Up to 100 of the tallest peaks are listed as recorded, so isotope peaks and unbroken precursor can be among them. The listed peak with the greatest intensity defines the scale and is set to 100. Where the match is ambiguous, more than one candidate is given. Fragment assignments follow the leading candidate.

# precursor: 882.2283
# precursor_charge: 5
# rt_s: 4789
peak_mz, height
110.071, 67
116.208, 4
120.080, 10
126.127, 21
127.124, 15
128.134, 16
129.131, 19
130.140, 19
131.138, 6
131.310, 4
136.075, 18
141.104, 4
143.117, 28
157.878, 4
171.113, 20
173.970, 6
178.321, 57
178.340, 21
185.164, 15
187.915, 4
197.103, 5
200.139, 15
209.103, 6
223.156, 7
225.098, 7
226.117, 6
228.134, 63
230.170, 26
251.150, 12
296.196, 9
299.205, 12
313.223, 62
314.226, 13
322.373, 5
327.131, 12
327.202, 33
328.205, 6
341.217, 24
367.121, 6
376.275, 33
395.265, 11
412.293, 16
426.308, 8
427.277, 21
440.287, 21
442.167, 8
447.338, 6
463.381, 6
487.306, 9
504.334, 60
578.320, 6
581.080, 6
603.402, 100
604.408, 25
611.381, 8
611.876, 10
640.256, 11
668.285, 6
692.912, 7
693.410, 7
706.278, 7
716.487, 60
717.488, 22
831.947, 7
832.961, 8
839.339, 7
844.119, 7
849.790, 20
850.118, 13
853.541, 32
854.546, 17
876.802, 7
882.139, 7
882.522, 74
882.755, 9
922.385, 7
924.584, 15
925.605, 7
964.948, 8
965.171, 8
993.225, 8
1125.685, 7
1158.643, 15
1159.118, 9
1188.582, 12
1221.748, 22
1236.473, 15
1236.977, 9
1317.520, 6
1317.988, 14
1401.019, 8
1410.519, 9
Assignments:
| m/z | ion |
|---|---|
| 376.28 | y1 |
| 504.33 | y2 |
| 603.40 | y3 |
| 716.49 | y4 |
| 853.54 | y5 |
| 427.28 | y5++ |
| 924.58 | y6 |
| 1221.75 | y9 |
| 611.38 | y9++ |
| 692.91 | y10++ |
| 831.95 | y12++ |
| 171.11 | b2 |
| 228.13 | b3 |
| 341.22 | b4 |
| 440.29 | b5 |
| 487.31 | y2-NH3 |
| 143.12 | a2 |
| 200.14 | a3 |
| 313.22 | a4 |
| 412.29 | a5 |
| 197.10 | internal-SH-CO |
| 209.10 | internal-AH |
| 223.16 | internal-HL-CO |
| 225.10 | internal-SH |
| 251.15 | internal-HL |
| 327.13 | internal-YY |
| 327.20 | internal-GGIV |
| 110.07 | immonium H |
| 136.08 | immonium Y |
| 230.17 | whole tag |
| 126.13 | reporter |
| 127.12 | reporter |
| 128.13 | reporter |
| 129.13 | reporter |
| 130.14 | reporter |
| 131.14 | reporter |
| 314.23 | a4 M+1 |
| 328.21 | internal-GGIV M+1 |
| 604.41 | y3 M+1 |
| 693.41 | y10++ M+1 |
| 717.49 | y4 M+1 |
| 854.55 | y5 M+1 |
Peptide matches:
#1 LGGIVLPNDGQC(+57.02)HLENNMYTMSHYYDYPSIAHLVQK(+229.16) (confidence 90%)
Calculated mass: 4406.1125 Da; Mass error: -1.7 ppm; Matched intensity: 65%; Cleavages seen: 13 of 35; Protein: Integrin beta-1 (ITGB1, P05556); Residues: 290-325

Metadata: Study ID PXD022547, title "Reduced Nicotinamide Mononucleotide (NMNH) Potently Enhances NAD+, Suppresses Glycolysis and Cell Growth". Sampled organism(s): Homo sapiens. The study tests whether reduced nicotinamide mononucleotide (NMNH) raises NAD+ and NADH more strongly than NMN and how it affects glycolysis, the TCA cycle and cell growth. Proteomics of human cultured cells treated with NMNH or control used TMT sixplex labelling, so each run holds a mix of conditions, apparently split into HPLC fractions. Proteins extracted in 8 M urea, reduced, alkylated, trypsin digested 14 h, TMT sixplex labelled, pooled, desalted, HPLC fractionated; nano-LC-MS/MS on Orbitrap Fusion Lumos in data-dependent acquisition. The protein sample was treated with trypsin for digestion. MS instrument: Orbitrap Fusion Lumos | fragmentation: HCD.